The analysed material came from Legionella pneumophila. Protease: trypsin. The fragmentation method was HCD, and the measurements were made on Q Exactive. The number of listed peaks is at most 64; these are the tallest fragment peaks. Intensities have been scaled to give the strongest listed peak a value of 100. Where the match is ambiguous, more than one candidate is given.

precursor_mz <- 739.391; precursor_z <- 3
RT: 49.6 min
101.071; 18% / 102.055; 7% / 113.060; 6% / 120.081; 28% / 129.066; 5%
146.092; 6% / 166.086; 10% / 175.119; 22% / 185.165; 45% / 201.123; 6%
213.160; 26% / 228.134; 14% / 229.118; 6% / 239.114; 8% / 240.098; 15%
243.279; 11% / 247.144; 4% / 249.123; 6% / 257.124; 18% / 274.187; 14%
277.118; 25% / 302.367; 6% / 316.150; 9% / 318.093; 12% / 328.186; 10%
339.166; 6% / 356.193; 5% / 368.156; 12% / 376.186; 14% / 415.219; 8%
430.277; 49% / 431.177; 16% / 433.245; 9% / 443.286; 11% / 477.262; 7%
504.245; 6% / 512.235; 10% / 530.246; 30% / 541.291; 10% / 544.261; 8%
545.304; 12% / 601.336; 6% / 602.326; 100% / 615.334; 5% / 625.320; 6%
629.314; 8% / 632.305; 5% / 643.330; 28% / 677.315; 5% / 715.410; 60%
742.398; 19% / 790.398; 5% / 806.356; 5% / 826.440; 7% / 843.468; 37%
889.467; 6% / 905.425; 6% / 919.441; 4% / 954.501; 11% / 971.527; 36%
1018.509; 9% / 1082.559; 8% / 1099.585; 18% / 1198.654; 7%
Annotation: 101.071 [immonium Q]; 102.055 [immonium E]; 120.081 [immonium F]; 175.119 [y1+]; 185.165 [a2+]; 201.123 [internal DL-CO]; 213.160 [b2+]; 228.134 [internal VQ]; 229.118 [internal DL]; 247.144 [internal VF]; 249.123 [internal FE-CO]; 257.124 [internal QQ]; 274.187 [y2+]; 277.118 [internal FE]; 316.150 [internal SDL]; 318.093 [internal DSD]; 328.186 [b3+]; 356.193 [internal VQQ]; 376.186 [internal VFE]; 415.219 [b4+]; 430.277 [y4+]; 431.177 [internal DSDL]; 477.262 [y9-H2O++]; 504.245 [internal FEVQ]; 512.235 [b5-H2O+]; 530.246 [b5+]; 541.291 [y10-H2O++]; 545.304 [y5+]; 602.326 [y6+]; 615.334 [a6+]; 625.320 [b6-H2O+]; 643.330 [b6+]; 715.410 [y7+]; 742.398 [b7+]; 826.440 [y8-NH3+]; 843.468 [y8+]; 889.467 [b8+]; 954.501 [y9-NH3+]; 971.527 [y9+]; 1018.509 [b9+]; 1082.559 [y10-NH3+]; 1099.585 [y10+]; 1198.654 [y11+]
Ranked matches:
1. LVDSDLVFEVQQQLGDGVVR	99%
Mods: none | Calculated monoisotopic mass: 2215.1485 Da | Share of listed intensity explained: 83% | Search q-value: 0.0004 | Protein: ATP synthase subunit beta (atpD, Q5ZRA1) | Residues: 32-51 | Measured neutral mass: 2215.151 Da